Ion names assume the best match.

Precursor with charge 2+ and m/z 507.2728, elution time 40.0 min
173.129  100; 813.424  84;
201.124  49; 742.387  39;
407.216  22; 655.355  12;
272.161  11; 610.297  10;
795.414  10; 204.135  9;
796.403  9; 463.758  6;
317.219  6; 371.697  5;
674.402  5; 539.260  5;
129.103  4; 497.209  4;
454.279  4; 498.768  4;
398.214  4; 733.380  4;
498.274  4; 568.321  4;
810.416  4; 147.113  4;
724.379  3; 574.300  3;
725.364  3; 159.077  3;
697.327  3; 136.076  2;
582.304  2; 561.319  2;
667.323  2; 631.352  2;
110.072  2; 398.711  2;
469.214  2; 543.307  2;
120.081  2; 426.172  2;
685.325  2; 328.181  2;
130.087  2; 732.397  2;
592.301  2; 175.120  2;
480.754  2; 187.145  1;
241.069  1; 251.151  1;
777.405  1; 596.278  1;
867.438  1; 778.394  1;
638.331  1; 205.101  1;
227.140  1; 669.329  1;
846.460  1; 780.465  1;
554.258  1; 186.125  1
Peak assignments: 110.072 -> immonium H; 129.103 -> y1-18; 130.087 -> y1-17; 147.113 -> y1; 159.077 -> int(AS); 173.129 -> a2; 186.125 -> y2-18; 201.124 -> b2; 204.135 -> y2; 251.151 -> int(HL); 272.161 -> b3; 317.219 -> y3; 328.181 -> y6^2+; 371.697 -> y7^2+; 398.214 -> y8-18^2+; 407.216 -> y8^2+; 426.172 -> int(SSNH); 454.279 -> y4; 463.758 -> y9^2+; 498.274 -> precursor-18^2+; 568.321 -> y5; 638.331 -> y6-17; 655.355 -> y6; 669.329 -> a7; 697.327 -> b7; 724.379 -> y7-18; 725.364 -> y7-17; 742.387 -> y7; 795.414 -> y8-18; 796.403 -> y8-17; 810.416 -> b8; 813.424 -> y8; 867.438 -> b9
Peptide: SLASSNHLGK
Conf.: 0.99
Runners-up: none close
Share of listed intensity explained: 85%
Bonds covered: 9 of 9
Protein's organism: Homo sapiens
Order not fixed by the main ion series: none

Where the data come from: Sample source (organism): Homo sapiens. MS/MS fragmentation: HCD.